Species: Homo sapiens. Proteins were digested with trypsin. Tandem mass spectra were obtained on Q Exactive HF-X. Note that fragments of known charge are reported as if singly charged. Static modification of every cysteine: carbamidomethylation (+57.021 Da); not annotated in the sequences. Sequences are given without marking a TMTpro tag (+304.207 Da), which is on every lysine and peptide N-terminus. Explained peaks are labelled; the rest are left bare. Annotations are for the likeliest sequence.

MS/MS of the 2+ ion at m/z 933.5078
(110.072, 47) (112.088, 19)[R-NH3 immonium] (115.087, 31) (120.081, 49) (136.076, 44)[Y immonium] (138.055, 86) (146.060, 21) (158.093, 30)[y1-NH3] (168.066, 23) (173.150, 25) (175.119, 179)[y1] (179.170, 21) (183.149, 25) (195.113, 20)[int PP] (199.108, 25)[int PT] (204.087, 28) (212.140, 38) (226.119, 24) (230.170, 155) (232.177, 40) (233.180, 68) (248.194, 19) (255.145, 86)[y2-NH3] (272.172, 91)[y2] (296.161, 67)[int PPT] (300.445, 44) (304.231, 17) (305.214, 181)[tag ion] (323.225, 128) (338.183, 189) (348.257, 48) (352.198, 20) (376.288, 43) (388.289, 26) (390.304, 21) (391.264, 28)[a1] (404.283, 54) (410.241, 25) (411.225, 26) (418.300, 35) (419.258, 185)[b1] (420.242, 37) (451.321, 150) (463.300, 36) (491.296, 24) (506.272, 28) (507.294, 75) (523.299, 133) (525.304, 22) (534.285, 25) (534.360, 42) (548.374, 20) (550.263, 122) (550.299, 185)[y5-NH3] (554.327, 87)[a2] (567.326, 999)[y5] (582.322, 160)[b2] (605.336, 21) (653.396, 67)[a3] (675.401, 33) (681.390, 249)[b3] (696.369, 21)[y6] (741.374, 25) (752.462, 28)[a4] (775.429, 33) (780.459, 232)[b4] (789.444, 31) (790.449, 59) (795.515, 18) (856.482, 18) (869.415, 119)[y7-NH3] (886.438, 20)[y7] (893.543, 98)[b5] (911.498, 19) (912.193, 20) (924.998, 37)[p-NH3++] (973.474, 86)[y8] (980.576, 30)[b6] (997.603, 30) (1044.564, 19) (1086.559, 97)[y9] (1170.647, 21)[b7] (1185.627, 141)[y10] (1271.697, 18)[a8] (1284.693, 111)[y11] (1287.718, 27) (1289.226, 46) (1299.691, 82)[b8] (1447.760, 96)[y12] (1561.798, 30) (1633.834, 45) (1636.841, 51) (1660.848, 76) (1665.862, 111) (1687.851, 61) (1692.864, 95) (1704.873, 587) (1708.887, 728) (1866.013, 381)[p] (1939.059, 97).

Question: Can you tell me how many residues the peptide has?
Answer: Residue count: 13.

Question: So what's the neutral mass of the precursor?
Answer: 1865.001 Da = 2 × (m/z − 1.00728).

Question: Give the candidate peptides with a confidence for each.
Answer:
  NYVVLSW[+3.9949]EPPTPR	very likely, 90%

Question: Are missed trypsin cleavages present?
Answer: Count: 0.

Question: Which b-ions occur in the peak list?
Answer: b1, b2, b3, b4, b5, b6, b7 and b8.